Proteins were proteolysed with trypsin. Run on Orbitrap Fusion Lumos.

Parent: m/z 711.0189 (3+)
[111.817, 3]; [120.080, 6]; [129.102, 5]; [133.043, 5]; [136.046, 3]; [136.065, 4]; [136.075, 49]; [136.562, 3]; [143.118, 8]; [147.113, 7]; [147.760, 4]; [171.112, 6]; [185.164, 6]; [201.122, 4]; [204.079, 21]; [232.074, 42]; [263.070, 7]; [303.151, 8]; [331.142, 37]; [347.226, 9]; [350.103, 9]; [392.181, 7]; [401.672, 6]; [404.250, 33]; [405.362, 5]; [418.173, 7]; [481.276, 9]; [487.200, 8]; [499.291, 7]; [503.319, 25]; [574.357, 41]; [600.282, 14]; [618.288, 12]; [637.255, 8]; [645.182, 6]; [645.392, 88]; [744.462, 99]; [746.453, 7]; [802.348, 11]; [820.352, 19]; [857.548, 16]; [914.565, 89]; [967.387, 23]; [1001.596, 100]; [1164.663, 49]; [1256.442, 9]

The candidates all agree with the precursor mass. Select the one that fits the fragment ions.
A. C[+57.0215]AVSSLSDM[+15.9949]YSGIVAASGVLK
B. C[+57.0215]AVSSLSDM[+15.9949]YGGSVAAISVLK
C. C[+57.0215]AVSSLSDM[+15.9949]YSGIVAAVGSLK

C fits best. b and y ions that find a matching peak: 15 for A, 9 for B and 17 for C.

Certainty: almost certain, 99%
Assigned peaks:
- y1-H2O, 129.102
- a1, 133.043
- Y immonium, 136.075
- internal AV-CO, 143.118
- y1, 147.113
- internal AV, 171.112
- internal SL, 201.122
- a2, 204.079
- b2, 232.074
- internal DM[+15.9949], 263.070
- a3, 303.151
- b3, 331.142
- y3, 347.226
- internal SDM[+15.9949], 350.103
- y4, 404.250
- b4, 418.173
- b5-H2O, 487.200
- y5, 503.319
- y6, 574.357
- b6-H2O, 600.282
- b6, 618.288
- y7, 645.392
- y8, 744.462
- b8-H2O, 802.348
- b8, 820.352
- y9, 857.548
- y10, 914.565
- b9, 967.387
- y11, 1001.596
- y12, 1164.663